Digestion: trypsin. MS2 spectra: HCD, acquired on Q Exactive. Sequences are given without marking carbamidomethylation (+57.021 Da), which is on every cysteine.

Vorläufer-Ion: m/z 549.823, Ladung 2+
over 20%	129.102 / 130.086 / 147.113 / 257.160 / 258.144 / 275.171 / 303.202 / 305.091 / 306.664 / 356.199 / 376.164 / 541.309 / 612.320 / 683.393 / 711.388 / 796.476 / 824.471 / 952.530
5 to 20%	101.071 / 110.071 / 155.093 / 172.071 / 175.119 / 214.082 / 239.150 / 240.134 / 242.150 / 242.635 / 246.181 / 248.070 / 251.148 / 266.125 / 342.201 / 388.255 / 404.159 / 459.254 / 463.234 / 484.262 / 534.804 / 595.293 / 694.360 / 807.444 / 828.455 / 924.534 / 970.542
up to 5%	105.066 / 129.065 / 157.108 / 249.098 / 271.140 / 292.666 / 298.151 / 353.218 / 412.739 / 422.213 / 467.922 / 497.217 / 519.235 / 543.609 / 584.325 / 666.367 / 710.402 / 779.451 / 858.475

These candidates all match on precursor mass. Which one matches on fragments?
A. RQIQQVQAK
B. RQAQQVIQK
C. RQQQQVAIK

It is B, RQAQQVIQK. For the b and y ions, the match counts are 2 for A, 11 for B and 2 for C.

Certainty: very strong
Fragment matches: {"y1": 147.113, "y2": 275.171, "y3": 388.255, "b4": 484.262, "b4^2": 242.635, "b5": 612.320, "b5^2": 306.664, "b6": 711.388, "b7": 824.471, "b7^2": 412.739, "b8": 952.530, "y1-H2O": 129.102, "y1-NH3": 130.086, "y2-H2O": 257.160, "y2-NH3": 258.144, "b5-NH3": 595.293, "b5-NH3^2": 298.151, "b6-NH3": 694.360, "b7-NH3": 807.444, "a5": 584.325, "a6": 683.393, "a7": 796.476, "a8": 924.534, "parent-NH3^2": 541.309, "internal IQ": 242.150, "immonium Q": 101.071}